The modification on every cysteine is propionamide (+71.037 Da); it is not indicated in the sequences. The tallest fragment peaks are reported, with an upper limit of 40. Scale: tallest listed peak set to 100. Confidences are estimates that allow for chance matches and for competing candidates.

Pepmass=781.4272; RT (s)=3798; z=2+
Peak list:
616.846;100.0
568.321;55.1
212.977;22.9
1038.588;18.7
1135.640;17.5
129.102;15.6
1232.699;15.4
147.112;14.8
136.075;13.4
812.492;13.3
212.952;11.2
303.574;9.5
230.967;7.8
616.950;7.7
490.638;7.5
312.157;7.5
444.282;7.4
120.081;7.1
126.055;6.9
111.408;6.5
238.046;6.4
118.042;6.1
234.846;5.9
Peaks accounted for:
  129.102 y(1)-H2O
  147.112 y(1)
  312.157 b(3)-H2O
  444.282 y(4)
  568.321 y(11)++
  616.846 y(12)++
  812.492 y(8)
  1038.588 y(10)
  1135.640 y(11)
  1232.699 y(12)
Peptide: DTIPPPEPALSPLSK - 90%
Chemical formula: C71H116N16O23
Error: -0.0 ppm
Matched intensity: 69%
Cleavages seen: 6 of 14
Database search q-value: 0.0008
Order not shown by the fragments: D1-I3, P6-E7, P8-S11, P12-S14

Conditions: The origin of the sample is Bos taurus. Recorded for this sample: strain: German Holstein; material: kidney cortex and medulla; medium: total mixed ration, 15% crude protein. The protease used was trypsin. MS used: Q Exactive HF.